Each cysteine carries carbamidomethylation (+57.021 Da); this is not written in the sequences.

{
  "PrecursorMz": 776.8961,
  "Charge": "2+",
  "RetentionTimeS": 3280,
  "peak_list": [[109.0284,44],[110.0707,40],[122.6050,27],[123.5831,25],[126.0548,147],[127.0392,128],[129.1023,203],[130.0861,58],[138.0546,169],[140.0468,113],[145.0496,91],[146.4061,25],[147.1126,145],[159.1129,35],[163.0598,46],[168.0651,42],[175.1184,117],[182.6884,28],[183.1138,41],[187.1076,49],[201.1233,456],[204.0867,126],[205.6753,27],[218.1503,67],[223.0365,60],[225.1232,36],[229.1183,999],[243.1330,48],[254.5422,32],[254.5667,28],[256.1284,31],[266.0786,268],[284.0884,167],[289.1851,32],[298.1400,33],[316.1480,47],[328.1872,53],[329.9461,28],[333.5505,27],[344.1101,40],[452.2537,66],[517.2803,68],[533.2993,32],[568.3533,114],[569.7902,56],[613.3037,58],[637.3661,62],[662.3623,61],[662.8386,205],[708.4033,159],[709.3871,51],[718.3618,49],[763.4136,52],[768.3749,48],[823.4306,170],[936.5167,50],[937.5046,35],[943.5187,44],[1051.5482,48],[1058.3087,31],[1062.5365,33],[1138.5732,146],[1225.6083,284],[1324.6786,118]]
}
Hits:
  VEVSSDLDAGKAYAK	99%
Modifications: none
Monoisotopic mass: 1551.7781 Da
Share of listed intensity explained: 59%
Cleavages seen: 11 of 14
Species: Nematostella vectensis
Neutral mass: 1551.778 Da
Assigned peaks:
- 229.1183: b2
- 201.1233: a2
- 1225.6083: y12
- 662.8386: y13^2+
- 129.1023: y1-18
- 823.4306: y8
- 708.4033: y7
- 1138.5732: y11
- 147.1126: y1
- 1324.6786: y13
- 218.1503: y2
- 452.2537: y4
- 637.3661: y6
- 613.3037: y12^2+
- 130.0861: y1-17
- 569.7902: y11^2+
- 328.1872: b3
- 936.5167: y9
- 718.3618: y14-18^2+
- 187.1076: internal VS
- 1051.5482: y10
- 768.3749: prec-17^2+
- 316.1480: internal EVS
- 159.1129: internal VS-28
- 298.1400: internal EVS-18

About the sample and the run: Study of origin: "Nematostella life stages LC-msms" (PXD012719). The material is from Nematostella vectensis. Digest: trypsin. Setup: Q Exactive, HCD.